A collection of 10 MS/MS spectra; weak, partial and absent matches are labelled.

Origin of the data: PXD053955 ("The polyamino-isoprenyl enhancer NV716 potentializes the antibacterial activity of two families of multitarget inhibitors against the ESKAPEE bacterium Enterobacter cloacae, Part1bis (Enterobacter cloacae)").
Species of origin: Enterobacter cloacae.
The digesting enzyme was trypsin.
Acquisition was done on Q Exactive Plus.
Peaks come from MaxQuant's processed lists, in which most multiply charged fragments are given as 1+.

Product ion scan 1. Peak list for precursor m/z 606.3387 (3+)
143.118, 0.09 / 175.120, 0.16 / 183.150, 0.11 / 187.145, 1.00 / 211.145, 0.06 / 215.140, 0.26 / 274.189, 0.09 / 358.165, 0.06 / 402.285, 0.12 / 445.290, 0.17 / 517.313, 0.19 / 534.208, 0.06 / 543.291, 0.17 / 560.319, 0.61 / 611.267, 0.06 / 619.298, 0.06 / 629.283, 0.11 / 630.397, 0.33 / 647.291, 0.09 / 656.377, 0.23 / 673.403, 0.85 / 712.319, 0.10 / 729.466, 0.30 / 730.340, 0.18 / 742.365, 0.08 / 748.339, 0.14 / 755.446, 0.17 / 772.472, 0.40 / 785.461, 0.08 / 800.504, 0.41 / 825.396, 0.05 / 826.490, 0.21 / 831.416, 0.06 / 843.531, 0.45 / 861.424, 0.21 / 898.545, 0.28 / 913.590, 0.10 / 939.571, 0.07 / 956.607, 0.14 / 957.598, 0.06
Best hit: TITSTDELLAVLDK(+43.01)VR (prob. 90%)
Molecular formula: C78H137N21O28 | Error: +0.0 ppm | Taxon: Enterobacter cloacae
Peak labels: y1 175.12, a2 187.15, b2 215.14, y2 274.19, internal DEL 358.17, y3 445.29, y4-NH3 543.29, y4 560.32, b6 619.30, y5-NH3 656.38, y5 673.40, b7 748.34, y6-NH3 755.45, y6 772.47, y7-NH3 826.49, b8 861.42, y8-NH3 939.57

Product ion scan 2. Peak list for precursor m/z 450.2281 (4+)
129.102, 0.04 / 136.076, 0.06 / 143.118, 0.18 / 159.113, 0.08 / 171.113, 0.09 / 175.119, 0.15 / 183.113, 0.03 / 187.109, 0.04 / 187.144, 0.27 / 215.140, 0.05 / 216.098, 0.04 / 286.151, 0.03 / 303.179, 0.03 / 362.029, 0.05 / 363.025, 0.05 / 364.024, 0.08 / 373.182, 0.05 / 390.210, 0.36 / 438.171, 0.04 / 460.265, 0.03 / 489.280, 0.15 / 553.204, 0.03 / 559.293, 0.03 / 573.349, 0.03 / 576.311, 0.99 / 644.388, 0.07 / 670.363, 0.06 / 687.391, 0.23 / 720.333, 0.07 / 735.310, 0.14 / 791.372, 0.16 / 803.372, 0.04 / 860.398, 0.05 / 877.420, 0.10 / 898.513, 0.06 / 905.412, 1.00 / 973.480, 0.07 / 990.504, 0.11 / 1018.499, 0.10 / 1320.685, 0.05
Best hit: AVVMDH(+57.02)DANIVSVSQR (prob. 15%) / AVVM(+57.02)DHDANIVSVSQR (prob. 5%) / (+57.02)-AVVMDHDANIVSVSQR (prob. 5%) / something unlisted (prob. 75%)
These differ only in where the modification sits.
Peak labels under the best match: a2 143.12, b2 171.11, y1 175.12, y2-NH3 286.15, y2 303.18, y3-NH3 373.18, y3 390.21, y4 489.28, y5 576.31

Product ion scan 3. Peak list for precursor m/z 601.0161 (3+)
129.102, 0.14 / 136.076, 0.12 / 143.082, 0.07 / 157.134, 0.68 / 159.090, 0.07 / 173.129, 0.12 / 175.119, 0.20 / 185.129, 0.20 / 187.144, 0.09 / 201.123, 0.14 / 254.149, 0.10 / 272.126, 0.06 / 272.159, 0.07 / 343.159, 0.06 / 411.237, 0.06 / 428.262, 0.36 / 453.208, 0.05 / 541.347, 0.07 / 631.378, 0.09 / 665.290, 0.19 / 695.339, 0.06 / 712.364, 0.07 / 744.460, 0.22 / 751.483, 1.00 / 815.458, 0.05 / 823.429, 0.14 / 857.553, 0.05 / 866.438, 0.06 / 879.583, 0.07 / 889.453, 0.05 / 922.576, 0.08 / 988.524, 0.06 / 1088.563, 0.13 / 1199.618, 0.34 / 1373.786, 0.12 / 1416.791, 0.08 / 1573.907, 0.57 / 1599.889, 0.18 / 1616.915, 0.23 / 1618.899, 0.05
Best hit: AISLVEEHK(+43.01)PLLPGVR (prob. 80%) / something unlisted (prob. 20%)
Peak labels: a2 157.13, internal IS-CO 173.13, y1 175.12, b2 185.13, internal IS 201.12, b3-H2O 254.15, b3 272.16, y4-NH3 411.24, y4 428.26, y5 541.35, y7 751.48, y8 922.58, b12 1373.79, y12 1416.79, y14-NH3 1599.89, y14 1616.92

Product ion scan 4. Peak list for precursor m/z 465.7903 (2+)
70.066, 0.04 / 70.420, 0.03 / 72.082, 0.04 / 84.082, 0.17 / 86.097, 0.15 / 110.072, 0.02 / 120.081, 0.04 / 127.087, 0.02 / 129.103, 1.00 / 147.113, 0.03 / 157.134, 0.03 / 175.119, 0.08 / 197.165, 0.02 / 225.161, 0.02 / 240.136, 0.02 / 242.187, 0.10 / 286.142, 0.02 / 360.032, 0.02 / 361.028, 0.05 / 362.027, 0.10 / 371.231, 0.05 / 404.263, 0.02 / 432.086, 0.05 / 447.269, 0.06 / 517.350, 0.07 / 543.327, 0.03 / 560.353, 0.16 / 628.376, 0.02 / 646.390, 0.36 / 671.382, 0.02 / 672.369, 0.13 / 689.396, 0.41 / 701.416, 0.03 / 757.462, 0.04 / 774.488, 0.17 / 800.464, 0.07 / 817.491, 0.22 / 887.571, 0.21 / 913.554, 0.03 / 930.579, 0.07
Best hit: LKELTK(+43.01)R (prob. 85%) / something unlisted (prob. 15%)
Molecular formula: C40H75N13O12 | Error: +0.2 ppm
Peak labels: imm(K-NH3) 84.08, imm(L/I) 86.10, y1 175.12, b2-NH3 225.16, b2 242.19, b3 371.23, y3 447.27, y4-NH3 543.33, y4 560.35, y5-H2O 671.38, y5-NH3 672.37, y5 689.40, y6-NH3 800.46, y6 817.49, p 930.58

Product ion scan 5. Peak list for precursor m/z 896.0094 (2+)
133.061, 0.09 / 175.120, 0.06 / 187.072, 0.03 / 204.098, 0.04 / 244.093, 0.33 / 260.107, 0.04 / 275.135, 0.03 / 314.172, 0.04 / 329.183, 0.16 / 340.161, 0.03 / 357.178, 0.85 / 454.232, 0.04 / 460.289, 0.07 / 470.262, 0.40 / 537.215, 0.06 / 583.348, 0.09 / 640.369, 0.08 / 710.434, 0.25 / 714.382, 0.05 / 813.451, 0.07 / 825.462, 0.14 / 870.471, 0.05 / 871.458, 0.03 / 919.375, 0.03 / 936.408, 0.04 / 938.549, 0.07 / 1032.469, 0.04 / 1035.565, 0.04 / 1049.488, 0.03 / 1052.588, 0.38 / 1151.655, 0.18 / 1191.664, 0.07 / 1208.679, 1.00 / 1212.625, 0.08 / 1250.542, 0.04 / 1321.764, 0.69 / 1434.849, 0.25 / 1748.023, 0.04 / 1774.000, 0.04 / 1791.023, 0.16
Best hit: (+43.01)-AELLLGVNIDHIATLR (prob. 85%) / something unlisted (prob. 15%)
Molecular formula: C79H135N23O24 | Error: -0.4 ppm
Peak labels: y1 175.12, b2 244.09, a3 329.18, b3 357.18, y4 460.29, b4 470.26, b5 583.35, b6 640.37, y6 710.43, y7 825.46, y8 938.55, y9-NH3 1035.57, y9 1052.59, y10 1151.66, y11 1208.68, y12 1321.76, y13 1434.85, p 1791.02

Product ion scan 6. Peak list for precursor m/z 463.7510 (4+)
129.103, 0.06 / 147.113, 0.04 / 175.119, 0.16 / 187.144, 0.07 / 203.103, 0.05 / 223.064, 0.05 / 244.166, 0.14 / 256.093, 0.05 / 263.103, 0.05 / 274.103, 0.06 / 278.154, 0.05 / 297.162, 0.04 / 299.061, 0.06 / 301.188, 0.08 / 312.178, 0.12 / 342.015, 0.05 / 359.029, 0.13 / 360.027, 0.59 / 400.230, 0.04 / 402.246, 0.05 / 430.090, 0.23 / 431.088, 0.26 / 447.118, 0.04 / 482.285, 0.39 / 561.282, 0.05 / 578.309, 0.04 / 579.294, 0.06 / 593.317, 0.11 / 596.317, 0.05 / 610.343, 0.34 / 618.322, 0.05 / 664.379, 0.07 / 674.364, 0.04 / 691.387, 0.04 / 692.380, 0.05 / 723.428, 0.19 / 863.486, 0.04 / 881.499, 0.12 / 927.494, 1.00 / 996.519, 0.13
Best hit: VTHK(+43.01)SLFDGTLQGIHR (prob. 65%) / (+43.01)-VTHKSLFDGTLQGIHR (prob. 20%)
These differ only in where the modification sits.
Peak labels under the best match: y1 175.12, internal DGT-H2O 256.09, internal DGT 274.10, y5-NH3++ 297.16, y2 312.18, y4 482.29, b5-H2O 578.31, b5-NH3 579.29, y5-NH3 593.32, b5 596.32, y5 610.34, b6-H2O 691.39, b6-NH3 692.38, y6 723.43, y8-H2O 863.49, y8 881.50, y9 996.52

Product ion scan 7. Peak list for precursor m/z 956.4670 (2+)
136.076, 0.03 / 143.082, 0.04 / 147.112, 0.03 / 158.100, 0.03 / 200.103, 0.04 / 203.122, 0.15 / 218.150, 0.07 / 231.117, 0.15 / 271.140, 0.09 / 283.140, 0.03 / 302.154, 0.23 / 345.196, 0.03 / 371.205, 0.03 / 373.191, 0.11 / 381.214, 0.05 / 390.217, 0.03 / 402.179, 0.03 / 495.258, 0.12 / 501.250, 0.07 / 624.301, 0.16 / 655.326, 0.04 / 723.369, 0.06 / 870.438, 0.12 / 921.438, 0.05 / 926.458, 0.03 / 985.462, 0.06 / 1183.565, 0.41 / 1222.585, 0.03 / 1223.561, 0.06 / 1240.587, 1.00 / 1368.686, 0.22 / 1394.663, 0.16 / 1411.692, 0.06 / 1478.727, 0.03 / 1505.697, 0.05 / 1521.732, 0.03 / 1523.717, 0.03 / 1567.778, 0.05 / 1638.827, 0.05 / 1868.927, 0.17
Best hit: unidentified

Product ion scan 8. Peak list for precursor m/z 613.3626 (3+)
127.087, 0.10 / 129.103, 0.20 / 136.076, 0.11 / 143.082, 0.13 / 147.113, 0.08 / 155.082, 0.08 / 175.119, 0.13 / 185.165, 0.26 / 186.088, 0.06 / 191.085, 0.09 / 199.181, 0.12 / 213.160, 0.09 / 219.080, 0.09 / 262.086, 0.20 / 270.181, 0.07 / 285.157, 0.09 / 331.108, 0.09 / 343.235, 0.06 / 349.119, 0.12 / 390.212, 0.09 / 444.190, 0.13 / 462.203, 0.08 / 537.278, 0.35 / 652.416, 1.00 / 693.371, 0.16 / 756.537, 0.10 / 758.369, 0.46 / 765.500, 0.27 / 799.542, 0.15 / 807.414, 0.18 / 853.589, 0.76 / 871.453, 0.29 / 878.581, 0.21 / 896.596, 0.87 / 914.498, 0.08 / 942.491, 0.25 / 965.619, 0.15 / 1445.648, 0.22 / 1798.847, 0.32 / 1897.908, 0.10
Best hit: KITQGDDLAPGVLK(+43.01)IVK (prob. 40%) / something unlisted (prob. 60%)
Peak labels: y1-H2O 129.10, y1 147.11, internal GVL 270.18, b3 343.24, b7 758.37, y7 799.54, b8 871.45, y8 896.60, a9 914.50, b9 942.49

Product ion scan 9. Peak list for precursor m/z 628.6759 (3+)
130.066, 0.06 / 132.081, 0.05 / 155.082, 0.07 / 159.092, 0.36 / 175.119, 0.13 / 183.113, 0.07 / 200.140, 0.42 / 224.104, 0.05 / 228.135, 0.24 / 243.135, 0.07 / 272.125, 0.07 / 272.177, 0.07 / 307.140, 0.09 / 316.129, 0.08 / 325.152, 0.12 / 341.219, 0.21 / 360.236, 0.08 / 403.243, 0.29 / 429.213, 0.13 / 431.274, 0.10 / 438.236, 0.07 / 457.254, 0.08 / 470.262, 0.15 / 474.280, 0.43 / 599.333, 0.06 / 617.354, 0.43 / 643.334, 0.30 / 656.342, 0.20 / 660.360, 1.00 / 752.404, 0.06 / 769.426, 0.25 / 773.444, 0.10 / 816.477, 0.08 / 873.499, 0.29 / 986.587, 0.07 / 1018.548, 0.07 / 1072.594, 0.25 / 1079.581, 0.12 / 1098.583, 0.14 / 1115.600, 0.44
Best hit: NLIEWLPGSTIWAGK(+43.01)R (prob. 90%)
Molecular formula: C87H134N24O23 | Error: +0.3 ppm
Peak labels: internal PG 155.08, imm(W) 159.09, y1 175.12, a2 200.14, b2 228.14, internal IE 243.14, internal EW 316.13, b3 341.22, y3 403.24, internal IEW 429.21, y4-NH3 457.25, b4 470.26, y4 474.28, y5-NH3 643.33, b5 656.34, y5 660.36, b6-NH3 752.40, b6 769.43, y6 773.44, y9 1018.55, y10 1115.60

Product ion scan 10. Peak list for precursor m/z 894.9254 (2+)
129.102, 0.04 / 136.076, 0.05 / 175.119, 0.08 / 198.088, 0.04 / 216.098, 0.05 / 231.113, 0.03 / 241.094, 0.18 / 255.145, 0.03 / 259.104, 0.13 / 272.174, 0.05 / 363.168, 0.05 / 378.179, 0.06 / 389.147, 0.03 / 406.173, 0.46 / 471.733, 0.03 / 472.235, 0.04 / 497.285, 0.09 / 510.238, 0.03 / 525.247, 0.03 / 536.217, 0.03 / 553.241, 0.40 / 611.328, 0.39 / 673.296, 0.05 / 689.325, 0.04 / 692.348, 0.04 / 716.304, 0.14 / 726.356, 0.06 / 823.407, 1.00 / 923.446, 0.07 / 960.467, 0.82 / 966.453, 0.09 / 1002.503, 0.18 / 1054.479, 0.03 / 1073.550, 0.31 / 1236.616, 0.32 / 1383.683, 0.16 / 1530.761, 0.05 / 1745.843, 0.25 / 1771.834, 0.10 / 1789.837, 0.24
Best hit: (+43.01)-SQFFYIHPDNPQPR (prob. 90%)
Molecular formula: C82H113N23O23 | Error: -1.0 ppm
Peak labels: imm(Y) 136.08, y1 175.12, b2-H2O 241.09, y2-NH3 255.15, b2 259.10, y2 272.17, a3 378.18, b3-NH3 389.15, b3 406.17, y8-H2O++ 471.73, y4 497.29, a4 525.25, b4-NH3 536.22, b4 553.24, y5 611.33, y11++ 692.35, b5 716.30, y6 726.36, y7 823.41, y8 960.47, b7 966.45, y9 1073.55, y10 1236.62, y11 1383.68, y12 1530.76